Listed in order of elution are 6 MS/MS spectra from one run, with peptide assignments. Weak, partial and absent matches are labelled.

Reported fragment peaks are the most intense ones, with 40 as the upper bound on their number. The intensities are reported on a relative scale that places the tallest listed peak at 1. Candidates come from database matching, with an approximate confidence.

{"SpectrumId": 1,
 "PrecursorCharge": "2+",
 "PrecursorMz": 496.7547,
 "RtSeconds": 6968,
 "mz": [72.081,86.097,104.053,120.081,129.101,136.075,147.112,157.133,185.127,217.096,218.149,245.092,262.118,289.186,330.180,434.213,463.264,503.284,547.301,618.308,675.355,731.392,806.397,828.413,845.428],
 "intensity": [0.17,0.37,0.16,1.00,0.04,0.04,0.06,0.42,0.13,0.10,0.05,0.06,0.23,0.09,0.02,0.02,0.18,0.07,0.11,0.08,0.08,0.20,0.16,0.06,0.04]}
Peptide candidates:
1) FNIQDDLK 0.98
Intensity explained: 54%
Source protein: TonB-dependent siderophore receptor (C1S65_13760, A0AAD0LC65)
Neutral mass: 991.495 Da
Interpreted peaks: 86.097 [immonium L/I]; 120.081 [immonium F]; 129.101 [y1-H2O+]; 147.112 [y1+]; 245.092 [b2-NH3+]; 262.118 [b2+]; 618.308 [y5+]; 731.392 [y6+]; 828.413 [y7-NH3+]; 845.428 [y7+]
Looks chimeric with: AIMQLC[Carbamidomethyl]VR/2 at m/z 495.77, with 185.127 [b2+]; 434.213 [y3+]; 547.301 [y4+]; 675.355 [y5+]; 806.397 [y6+]

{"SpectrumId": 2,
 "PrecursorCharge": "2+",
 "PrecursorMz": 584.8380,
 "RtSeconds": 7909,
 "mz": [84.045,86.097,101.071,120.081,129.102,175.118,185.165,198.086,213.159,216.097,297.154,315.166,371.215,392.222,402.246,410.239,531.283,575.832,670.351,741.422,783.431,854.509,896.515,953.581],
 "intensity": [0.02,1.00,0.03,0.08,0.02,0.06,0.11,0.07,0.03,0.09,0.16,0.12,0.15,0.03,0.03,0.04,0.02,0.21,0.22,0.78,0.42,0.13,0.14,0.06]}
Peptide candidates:
1) QSVLPLEVGAR 0.99
Intensity explained: 77%
Source protein: Transketolase (tktA, Q88D62)
Neutral mass: 1167.661 Da
Interpreted peaks: 84.045 [immonium E-H2O]; 86.097 [immonium L/I]; 101.071 [a1+]; 175.118 [y1+]; 185.165 [internal VL-CO]; 198.086 [b2-H2O+]; 213.159 [internal VL]; 216.097 [b2+]; 297.154 [b3-H2O+]; 315.166 [b3+]; 371.215 [y7++]; 402.246 [y4+]; 410.239 [b4-H2O+]; 531.283 [y5+]; 575.832 [p-H2O++]; 741.422 [y7+]; 854.509 [y8+]; 953.581 [y9+]

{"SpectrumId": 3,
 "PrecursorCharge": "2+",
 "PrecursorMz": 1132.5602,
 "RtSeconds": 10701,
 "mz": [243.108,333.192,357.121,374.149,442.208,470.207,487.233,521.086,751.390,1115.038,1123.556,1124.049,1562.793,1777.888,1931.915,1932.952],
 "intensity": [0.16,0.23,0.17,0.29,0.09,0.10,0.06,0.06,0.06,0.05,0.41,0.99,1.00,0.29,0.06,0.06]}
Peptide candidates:
1) QNMISQPSQASEVIFRDWK 0.90
Intensity explained: 94%
Source protein: Tol-Pal system protein TolB (tolB, P0A173)
Neutral mass: 2263.106 Da
Interpreted peaks: 243.108 [b2+]; 333.192 [y2+]; 357.121 [b3-NH3+]; 374.149 [b3+]; 470.207 [b4-NH3+]; 487.233 [b4+]; 751.390 [y5+]; 1123.556 [p-H2O++]; 1124.049 [p-NH3++]; 1562.793 [y13+]; 1777.888 [y15+]; 1931.915 [b17+]

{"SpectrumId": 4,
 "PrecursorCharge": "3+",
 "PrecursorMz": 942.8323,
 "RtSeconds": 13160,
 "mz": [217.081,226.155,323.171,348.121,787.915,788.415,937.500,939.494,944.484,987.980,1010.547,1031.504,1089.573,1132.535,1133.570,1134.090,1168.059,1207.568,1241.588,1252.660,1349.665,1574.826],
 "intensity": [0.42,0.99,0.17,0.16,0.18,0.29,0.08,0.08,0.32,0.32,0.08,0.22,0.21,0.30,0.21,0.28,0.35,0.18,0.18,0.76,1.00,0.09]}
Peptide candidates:
1) LNGYLHAVAALEPKPDSDWLQLTFK 0.60
Neutral mass: 2825.475 Da
Interpreted peaks: 787.915 [y13++]; 788.415 [y13++ iso1]; 939.494 [b9+]; 944.484 [y16++]; 1010.547 [b10+]; 1133.570 [y20++]; 1252.660 [b12+]; 1349.665 [y11+]; 1574.826 [y13+]

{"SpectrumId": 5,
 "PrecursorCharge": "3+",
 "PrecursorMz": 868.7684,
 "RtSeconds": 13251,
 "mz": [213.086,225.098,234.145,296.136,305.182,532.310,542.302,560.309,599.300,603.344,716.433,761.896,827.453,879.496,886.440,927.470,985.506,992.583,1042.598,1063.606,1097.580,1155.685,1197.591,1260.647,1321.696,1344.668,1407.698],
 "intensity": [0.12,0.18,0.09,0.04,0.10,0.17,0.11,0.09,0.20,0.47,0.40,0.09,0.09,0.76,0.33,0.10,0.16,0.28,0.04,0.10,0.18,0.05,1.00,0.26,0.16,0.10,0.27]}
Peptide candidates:
1) SRLGMPEVGIGYFPDVGGSYFLSR 0.90
Intensity explained: 46%
Source protein: 3-hydroxyisobutyryl-CoA hydrolase (PP_3491, Q88H70)
Neutral mass: 2603.283 Da
Interpreted peaks: 213.086 [internal PD]; 599.300 [y11++]; 886.440 [y8+]; 927.470 [b9+]; 985.506 [y9+]; 1097.580 [b11+]; 1197.591 [y11+]; 1260.647 [b12+]; 1344.668 [y12+]; 1407.698 [b13+]

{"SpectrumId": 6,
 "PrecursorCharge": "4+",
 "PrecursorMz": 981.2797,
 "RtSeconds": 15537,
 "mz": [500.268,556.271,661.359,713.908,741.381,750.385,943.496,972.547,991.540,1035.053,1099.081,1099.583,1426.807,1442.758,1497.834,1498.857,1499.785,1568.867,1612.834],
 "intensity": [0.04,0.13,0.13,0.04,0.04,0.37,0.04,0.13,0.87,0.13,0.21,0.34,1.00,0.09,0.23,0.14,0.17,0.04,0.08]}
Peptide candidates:
1) LGTEVVASEDRTIAGLLGASPGASTAAPIMLHVLETVFK 0.90
Intensity explained: 93%
Source protein: Probable malate:quinone oxidoreductase 2 (mqo2, Q88NF9)
Neutral mass: 3921.090 Da
Interpreted peaks: 500.268 [b5+]; 661.359 [y19+++]; 713.908 [y12++]; 741.381 [b15-H2O++]; 750.385 [b15++]; 972.547 [y8+]; 991.540 [y19++]; 1035.053 [y20++]; 1099.081 [y22++]; 1099.583 [y22++ iso1]; 1426.807 [y12+]; 1442.758 [b14+]; 1497.834 [y13+]; 1499.785 [b15+]; 1568.867 [y14+]; 1612.834 [b16+]

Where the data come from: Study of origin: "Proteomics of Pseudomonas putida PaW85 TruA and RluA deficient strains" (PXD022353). The analysed material came from Pseudomonas putida KT2440. Sample details: strain: PaW85 (KT2440 isogenic); material: whole cells; genotype: rluA deletion; medium: M9 glucose + casamino acids; time: mid-log phase. Proteins were cut into peptides with trypsin. These spectra were measured on LTQ Orbitrap XL.